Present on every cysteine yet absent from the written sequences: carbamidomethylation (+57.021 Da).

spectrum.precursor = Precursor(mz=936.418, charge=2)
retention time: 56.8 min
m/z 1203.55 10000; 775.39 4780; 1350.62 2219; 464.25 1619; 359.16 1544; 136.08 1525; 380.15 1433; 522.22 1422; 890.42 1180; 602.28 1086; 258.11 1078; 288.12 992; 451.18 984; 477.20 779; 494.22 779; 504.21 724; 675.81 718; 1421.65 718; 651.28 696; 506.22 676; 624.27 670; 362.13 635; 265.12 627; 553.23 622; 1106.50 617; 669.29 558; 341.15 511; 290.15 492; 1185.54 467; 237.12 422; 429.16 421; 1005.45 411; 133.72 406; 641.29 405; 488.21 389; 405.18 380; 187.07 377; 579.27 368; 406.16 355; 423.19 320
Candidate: YTDAAFPTDDPVDTTSR, probability 99%
Modifications: none | Formula: C80H118N20O32 | Calculated mass: 1870.8221 Da | Bonds covered: 11 of 16 | Protein's organism: Ectocarpus siliculosus | Stretches of unproven order: Y1-T2, P11-V12, T14-R17
What each peak is: 464.25 y4 | 579.27 y5 | 775.39 y7 | 890.42 y8 | 1005.45 y9 | 1106.50 y10 | 1203.55 y11 | 602.28 y11²⁺ | 1350.62 y12 | 675.81 y12²⁺ | 1421.65 y13 | 265.12 b2 | 380.15 b3 | 451.18 b4 | 522.22 b5 | 669.29 b6 | 494.22 y9-H2O²⁺ | 1185.54 y11-H2O | 362.13 b3-H2O | 504.21 b5-H2O | 651.28 b6-H2O | 237.12 a2 | 423.19 a4 | 641.29 a6 | 187.07 internal-DA | 258.11 internal-DAA | 288.12 internal-TDA | 290.15 internal-AAF | 359.16 internal-TDAA | 405.18 internal-DAAF | 429.16 internal-PTDD | 136.08 Y immonium

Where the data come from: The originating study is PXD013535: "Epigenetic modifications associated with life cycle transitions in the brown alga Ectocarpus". The material is from Ectocarpus siliculosus. Sample conditions: strain: Ec32; material: histones from isolated nuclei; extract: acid-extracted histones, SDS-PAGE gel band, protease digest. The protease here was trypsin. The mass spectrometer used was Q Exactive HF-X, with HCD as the fragmentation method.